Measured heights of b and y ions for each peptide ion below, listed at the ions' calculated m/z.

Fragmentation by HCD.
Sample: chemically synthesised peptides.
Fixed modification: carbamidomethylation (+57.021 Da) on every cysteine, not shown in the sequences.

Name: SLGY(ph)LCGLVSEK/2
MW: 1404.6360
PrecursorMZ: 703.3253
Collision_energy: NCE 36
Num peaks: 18
147.113 38 y(1)
201.123 58 b(2)
258.145 54 b(3)
276.155 16 y(2)
363.187 100 y(3)
396.700 2 y(7)^2
453.242 2 y(8)^2
462.256 58 y(4)
501.174 27 b(4)
575.340 15 y(5)
614.259 5 b(5)
632.361 73 y(6)
659.809 3 y(11)^2
792.392 81 y(7)
831.311 3 b(7)
905.476 59 y(8)
1148.506 14 y(9)
1205.527 57 y(10)

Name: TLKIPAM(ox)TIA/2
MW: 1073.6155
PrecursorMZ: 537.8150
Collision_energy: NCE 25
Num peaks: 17
203.139 19 y(2)
215.139 43 b(2)
304.187 8 y(3)
343.234 11 b(3)
386.225 23 b(7)^2
436.749 88 b(8)^2
451.222 1 y(4)
456.318 41 b(4)
493.291 20 b(9)^2
522.259 1 y(5)
553.371 3 b(5)
619.312 26 y(6)
624.408 7 b(6)
732.396 12 y(7)
771.443 36 b(7)
860.491 30 y(8)
872.491 100 b(8)

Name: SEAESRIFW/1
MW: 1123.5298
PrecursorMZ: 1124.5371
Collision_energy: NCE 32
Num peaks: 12
205.097 3 y(1)
217.082 10 b(2)
288.119 15 b(3)
352.166 9 y(2)
417.162 18 b(4)
504.194 8 b(5)
621.351 6 y(4)
660.295 52 b(6)
708.383 100 y(5)
773.379 13 b(7)
908.462 67 y(7)
920.447 30 b(8)

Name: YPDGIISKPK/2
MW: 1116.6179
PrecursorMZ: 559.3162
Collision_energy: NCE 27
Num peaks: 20
147.113 1 y(1)
244.166 18 y(2)
261.123 10 b(2)
371.745 1 y(7)^2
372.261 3 y(3)
376.150 9 b(3)
429.258 6 y(8)^2
433.172 3 b(4)
459.293 10 y(4)
477.785 100 y(9)^2
486.263 3 b(9)^2
546.256 9 b(5)
572.377 22 y(5)
659.340 5 b(6)
685.461 3 y(6)
742.482 13 y(7)
746.372 1 b(7)
857.509 25 y(8)
874.467 7 b(8)
954.562 10 y(9)

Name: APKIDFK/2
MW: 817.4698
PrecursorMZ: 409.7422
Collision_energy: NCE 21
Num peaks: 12
147.113 8 y(1)
169.097 9 b(2)
294.181 100 y(2)
297.192 4 b(3)
325.697 13 y(5)^2
374.224 62 y(6)^2
409.208 4 y(3)
522.292 5 y(4)
525.303 53 b(5)
650.387 9 y(5)
672.372 3 b(6)
747.440 4 y(6)

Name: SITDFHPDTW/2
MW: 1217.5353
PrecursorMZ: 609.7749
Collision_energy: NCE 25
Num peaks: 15
201.123 31 b(2)
205.097 10 y(1)
302.171 4 b(3)
306.145 4 y(2)
417.198 1 b(4)
509.717 7 y(8)^2
518.225 11 y(4)
566.259 1 y(9)^2
655.283 4 y(5)
701.325 4 b(6)
802.352 10 y(6)
913.405 2 b(8)
917.379 14 y(7)
1014.453 7 b(9)
1018.427 100 y(8)

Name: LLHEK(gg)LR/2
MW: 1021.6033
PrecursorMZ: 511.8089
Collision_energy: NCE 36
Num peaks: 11
175.119 13 y(1)
227.175 2 b(2)
288.203 5 y(2)
364.234 9 b(3)
398.725 100 y(5)^2
455.267 11 y(6)^2
493.277 1 b(4)
530.341 27 y(3)
659.383 72 y(4)
796.442 51 y(5)
909.526 7 y(6)

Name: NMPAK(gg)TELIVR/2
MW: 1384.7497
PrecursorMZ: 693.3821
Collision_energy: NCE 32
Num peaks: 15
175.119 9 y(1)
246.091 6 b(2)
274.187 5 y(2)
343.143 3 b(3)
387.271 4 y(3)
486.795 5 y(7)^2
500.355 5 y(4)
522.314 6 y(8)^2
570.840 100 y(9)^2
629.398 6 y(5)
636.361 3 y(10)^2
730.446 27 y(6)
972.584 18 y(7)
1043.621 15 y(8)
1140.674 69 y(9)

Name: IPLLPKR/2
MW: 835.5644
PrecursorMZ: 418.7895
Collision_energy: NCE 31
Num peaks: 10
175.119 15 y(1)
211.144 46 b(2)
257.179 4 y(4)^2
313.721 3 y(5)^2
324.228 12 b(3)
362.247 100 y(6)^2
400.267 54 y(3)
513.351 56 y(4)
626.435 54 y(5)
723.488 38 y(6)